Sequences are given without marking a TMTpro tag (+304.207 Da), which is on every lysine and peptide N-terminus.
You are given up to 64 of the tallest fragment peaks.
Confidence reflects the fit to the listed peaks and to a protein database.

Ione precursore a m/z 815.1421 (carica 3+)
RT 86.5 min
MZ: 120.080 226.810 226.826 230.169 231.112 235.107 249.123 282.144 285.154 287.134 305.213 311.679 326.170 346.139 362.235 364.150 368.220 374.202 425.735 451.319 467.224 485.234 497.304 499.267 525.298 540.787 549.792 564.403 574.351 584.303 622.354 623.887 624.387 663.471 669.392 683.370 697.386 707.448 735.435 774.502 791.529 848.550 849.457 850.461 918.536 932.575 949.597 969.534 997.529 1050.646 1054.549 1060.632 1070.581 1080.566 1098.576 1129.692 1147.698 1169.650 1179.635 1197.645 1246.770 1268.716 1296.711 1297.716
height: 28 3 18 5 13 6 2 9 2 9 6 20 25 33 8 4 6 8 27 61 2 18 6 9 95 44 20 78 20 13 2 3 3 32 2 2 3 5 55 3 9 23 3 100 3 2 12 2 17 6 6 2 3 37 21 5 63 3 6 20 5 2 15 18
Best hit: GYPLDFTVVPTTGQVLK (0.99)
Mass error: +1.0 ppm
Explained intensity: 81%
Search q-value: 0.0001
Organism: Bdellovibrio bacteriovorus
Neutral mass: 2442.404 Da
Assigned peaks: b5 850.461; b2 525.298; y2 564.403; y8 1147.698; y1 451.319; b4 735.435; b7-H2O 1080.566; int. DFT-H2O 346.139; y3 663.471; Imm-F 120.080; int. PLD 326.170; y5 848.550; b7 1098.576; b8 1197.645; y8++ 574.351; b9 iso1 1297.716; int. PTTGQ 485.234; b6 997.529; b9 1296.711; int. FT-H2O 231.112; int. PTTGQV 584.303; y6 949.597; y4 791.529; int. TGQ 287.134; b1 362.235; b8-H2O 1179.635; a2 497.304; y7 1050.646; whole tag 305.213; y8-H2O 1129.692; y9 1246.770; int. DFT 364.150; y9++ iso1 624.387; y9++ 623.887; a8 1169.650; y4-NH3 774.502; a7 1070.581; a9 1268.716; int. GQV 285.154; a6 969.534; b3 622.354; y6-NH3 932.575; int. FT 249.123

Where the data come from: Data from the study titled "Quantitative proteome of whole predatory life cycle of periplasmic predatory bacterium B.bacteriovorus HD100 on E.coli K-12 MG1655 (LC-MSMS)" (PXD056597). The biological material was derived from Bdellovibrio bacteriovorus HD100. Sample details: strain: HD100 and K-12 MG1655; material: cell pellet; genotype: wild type; medium: Ca/HEPES buffer. Cleavage enzyme: trypsin. Analysis was carried out on Orbitrap Fusion Lumos.